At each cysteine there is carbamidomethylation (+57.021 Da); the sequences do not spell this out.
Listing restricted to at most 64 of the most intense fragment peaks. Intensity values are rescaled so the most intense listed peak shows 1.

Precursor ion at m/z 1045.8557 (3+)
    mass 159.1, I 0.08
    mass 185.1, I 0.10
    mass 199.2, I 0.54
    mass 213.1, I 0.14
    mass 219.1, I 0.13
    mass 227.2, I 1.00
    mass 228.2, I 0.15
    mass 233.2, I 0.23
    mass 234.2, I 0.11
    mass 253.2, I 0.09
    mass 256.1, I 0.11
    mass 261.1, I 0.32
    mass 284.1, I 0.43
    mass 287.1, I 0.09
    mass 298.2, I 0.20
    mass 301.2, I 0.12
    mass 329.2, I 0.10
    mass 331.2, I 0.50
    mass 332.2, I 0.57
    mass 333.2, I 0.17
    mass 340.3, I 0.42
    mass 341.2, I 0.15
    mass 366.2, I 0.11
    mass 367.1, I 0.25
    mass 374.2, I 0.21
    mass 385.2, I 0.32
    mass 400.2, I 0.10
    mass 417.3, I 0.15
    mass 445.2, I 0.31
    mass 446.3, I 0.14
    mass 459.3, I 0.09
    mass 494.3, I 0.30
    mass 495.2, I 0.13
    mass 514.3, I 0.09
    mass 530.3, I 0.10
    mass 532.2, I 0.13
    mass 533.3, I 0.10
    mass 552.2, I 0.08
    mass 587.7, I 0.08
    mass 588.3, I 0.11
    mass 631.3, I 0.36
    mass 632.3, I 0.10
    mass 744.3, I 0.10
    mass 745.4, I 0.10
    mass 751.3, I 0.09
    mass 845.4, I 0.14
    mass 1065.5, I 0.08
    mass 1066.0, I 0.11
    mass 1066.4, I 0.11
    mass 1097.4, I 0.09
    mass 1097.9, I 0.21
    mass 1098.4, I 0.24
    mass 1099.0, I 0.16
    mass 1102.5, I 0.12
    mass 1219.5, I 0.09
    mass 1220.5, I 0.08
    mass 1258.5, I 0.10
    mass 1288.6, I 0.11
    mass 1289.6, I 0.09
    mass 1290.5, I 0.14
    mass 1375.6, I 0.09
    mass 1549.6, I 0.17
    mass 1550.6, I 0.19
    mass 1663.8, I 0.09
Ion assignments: 234.2 y2 +SK | 331.2 y3 +P | 494.3 y4 +Y | 631.3 y5 +H | 744.3 y6 +I | 845.4 y7 +T | 1102.5 y9 +EQ | 1288.6 y10 +W | 1375.6 y11 +S | 1549.6 y13 +SS | 1097.9 y18^2 | 227.2 b2 +LL | 340.3 b3 +L | 199.2 a2 | 459.3 a4 | 530.3 a5 | 159.1 Imm-W | 495.2 y4 isotope | 632.3 y5 isotope | 1550.6 y13 isotope
Suggested sequence: LLLFAPDATPWTM(ox)ISSSWEQTIHYPSK (99%)
Molecular formula: C146H215N33O42S | Calculated monoisotopic mass: 3134.5423 Da | Bonds covered: 13 of 26 | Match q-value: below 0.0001 | From protein: VWFA domain-containing protein (Tery_3508, Q10YS6) | Stretches of unproven order: F4-T9, P10-I14, E19-Q20, S26-K27

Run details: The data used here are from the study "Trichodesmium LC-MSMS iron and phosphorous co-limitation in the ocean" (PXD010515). Biological source: Trichodesmium erythraeum IMS101. Sample conditions: strain: IMS101. Proteolytic enzyme: trypsin. Spectra from Orbitrap Fusion. Expect fragment mass errors of up to 0.5 m/z.